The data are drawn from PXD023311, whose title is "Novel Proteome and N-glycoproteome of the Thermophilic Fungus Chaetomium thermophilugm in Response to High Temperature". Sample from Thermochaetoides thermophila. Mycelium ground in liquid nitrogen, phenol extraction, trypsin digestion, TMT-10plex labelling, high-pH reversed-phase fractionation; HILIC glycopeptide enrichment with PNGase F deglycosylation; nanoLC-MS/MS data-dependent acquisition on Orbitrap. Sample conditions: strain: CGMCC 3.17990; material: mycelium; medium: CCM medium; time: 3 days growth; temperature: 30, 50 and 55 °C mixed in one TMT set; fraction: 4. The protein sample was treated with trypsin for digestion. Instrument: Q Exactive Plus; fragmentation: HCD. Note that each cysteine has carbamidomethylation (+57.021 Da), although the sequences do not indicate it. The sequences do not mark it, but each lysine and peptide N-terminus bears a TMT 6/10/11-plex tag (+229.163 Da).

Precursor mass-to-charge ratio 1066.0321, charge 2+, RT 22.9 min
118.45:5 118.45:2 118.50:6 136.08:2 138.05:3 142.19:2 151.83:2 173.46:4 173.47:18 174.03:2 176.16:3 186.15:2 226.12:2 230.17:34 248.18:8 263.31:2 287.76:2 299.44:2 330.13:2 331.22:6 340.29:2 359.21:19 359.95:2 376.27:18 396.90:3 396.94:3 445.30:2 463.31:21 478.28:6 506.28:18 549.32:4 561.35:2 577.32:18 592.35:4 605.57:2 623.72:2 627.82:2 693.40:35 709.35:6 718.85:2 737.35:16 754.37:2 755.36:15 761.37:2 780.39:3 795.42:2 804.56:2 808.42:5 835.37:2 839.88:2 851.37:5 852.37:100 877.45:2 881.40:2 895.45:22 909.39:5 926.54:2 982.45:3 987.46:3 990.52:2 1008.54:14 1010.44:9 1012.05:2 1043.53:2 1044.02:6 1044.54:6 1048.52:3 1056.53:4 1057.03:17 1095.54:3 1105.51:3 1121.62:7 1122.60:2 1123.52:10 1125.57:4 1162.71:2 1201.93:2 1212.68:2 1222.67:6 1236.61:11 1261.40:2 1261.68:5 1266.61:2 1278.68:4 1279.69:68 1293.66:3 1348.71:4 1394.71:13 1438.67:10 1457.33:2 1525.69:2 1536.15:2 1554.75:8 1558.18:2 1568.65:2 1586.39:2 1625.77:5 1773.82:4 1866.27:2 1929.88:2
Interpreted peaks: y1 = 376.27 | y2 = 463.31 | y3 = 592.35 | y4 = 693.40 | y5 = 808.42 | y6 = 895.45 | y7 = 1008.54 | y8 = 1121.62 | y9 = 1222.67 | y10 = 1279.69 | y11 = 1394.71 | y12 = 1554.75 | y13 = 1625.77 | b1 = 359.21 | b2 = 506.28 | b3 = 577.32 | b4 = 737.35 | b5 = 852.37 | b6 = 909.39 | b7 = 1010.44 | b8 = 1123.52 | b9 = 1236.61 | b11 = 1438.67 | y2-H2O = 445.30 | y6-H2O = 877.45 | y7-H2O = 990.52 | y10-H2O = 1261.68 | b8-H2O = 1105.51 | a1 = 331.22 | a2 = 478.28 | a3 = 549.32 | a4 = 709.35 | a6 = 881.40 | a7 = 982.45 | a8 = 1095.54 | parent-H2O^2 = 1057.03 | cleaved tag = 230.17
Call: EFACN[Deamidated]GTIISDTESK (99%)
Calculated monoisotopic mass: 2130.0556 Da | Precursor mass error: -2.8 ppm | Cleavages seen: 14 of 14 | Protein match: SUI1 domain-containing protein (CTHT_0011990, G0S115) | Protein positions: 68-82